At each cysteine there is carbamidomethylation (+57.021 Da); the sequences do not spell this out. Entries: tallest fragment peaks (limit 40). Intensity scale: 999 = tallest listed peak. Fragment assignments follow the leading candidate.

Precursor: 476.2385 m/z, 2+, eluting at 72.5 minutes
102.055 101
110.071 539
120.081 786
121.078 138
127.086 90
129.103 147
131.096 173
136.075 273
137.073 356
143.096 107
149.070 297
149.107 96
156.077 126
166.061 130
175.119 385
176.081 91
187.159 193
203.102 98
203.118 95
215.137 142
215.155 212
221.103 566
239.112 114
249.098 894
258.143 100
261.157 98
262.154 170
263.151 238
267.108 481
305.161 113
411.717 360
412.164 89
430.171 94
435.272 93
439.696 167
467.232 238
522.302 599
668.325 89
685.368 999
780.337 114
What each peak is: 175.12 = y1, 435.27 = y3, 522.30 = y4, 685.37 = y5, 411.72 = y6^2+, 267.11 = b2, 430.17 = b3, 305.16 = y2-NH3, 249.10 = b2-H2O, 412.16 = b3-H2O, 102.06 = a1, 239.11 = a2, 467.23 = parent-H2O^2+, 261.16 = int. LF, 110.07 = imm(H), 120.08 = imm(F), 136.08 = imm(Y)
Best match: EHYSLFR [0.99]
Modifications: none
Share of listed intensity explained: 61%
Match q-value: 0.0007
Protein match: NADPH-protochlorophyllide oxidoreductase (PpPOR2, Q75WT5)
Taxon: Physcomitrium patens

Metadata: The sample was prepared from Physcomitrium patens. Digestion: trypsin. MS2 spectra: HCD, acquired on Q Exactive.